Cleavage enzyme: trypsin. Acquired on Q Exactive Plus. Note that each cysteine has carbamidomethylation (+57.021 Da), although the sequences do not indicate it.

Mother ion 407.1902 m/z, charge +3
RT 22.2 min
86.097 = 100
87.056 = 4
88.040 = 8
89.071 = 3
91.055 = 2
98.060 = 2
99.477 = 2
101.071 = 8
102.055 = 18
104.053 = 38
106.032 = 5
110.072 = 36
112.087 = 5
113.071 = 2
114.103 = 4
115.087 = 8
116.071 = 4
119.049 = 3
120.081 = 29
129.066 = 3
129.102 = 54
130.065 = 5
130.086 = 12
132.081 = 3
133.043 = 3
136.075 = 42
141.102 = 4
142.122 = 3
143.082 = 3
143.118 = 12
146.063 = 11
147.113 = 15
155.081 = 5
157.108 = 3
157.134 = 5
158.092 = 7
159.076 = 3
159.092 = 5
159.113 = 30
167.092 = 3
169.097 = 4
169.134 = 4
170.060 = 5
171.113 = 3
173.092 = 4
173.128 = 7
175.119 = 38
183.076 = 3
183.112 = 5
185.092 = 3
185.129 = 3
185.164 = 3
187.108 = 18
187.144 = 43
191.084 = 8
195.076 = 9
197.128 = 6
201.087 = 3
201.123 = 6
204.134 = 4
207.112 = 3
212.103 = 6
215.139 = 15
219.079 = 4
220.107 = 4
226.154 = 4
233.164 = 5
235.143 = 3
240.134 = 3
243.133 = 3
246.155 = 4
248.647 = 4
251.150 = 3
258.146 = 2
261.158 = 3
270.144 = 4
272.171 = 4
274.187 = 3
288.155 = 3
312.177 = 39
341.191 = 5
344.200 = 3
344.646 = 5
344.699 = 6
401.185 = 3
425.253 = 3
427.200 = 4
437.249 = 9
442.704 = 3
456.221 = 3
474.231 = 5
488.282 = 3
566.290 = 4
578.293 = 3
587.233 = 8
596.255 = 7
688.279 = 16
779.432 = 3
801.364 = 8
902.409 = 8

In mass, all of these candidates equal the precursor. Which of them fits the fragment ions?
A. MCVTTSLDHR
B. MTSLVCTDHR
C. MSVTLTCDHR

C fits best. Looking at matched b and y ions, we get 3 for A, 5 for B and 10 for C.

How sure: 0.99
Fragment ions:
m/z 86.097: immonium L/I
m/z 88.040: immonium D
m/z 104.053: immonium M
m/z 110.072: immonium H
m/z 112.087: immonium R-NH3
m/z 133.043: immonium C(cam)
m/z 157.108: y1-H2O
m/z 158.092: y1-NH3
m/z 175.119: y1
m/z 191.084: a2
m/z 219.079: b2
m/z 270.144: int. SVT-H2O
m/z 288.155: int. SVT
m/z 312.177: y2
m/z 344.646: y5++
m/z 401.185: y6++
m/z 427.200: y3
m/z 442.704: y7-H2O++
m/z 587.233: y4
m/z 688.279: y5
m/z 801.364: y6
m/z 902.409: y7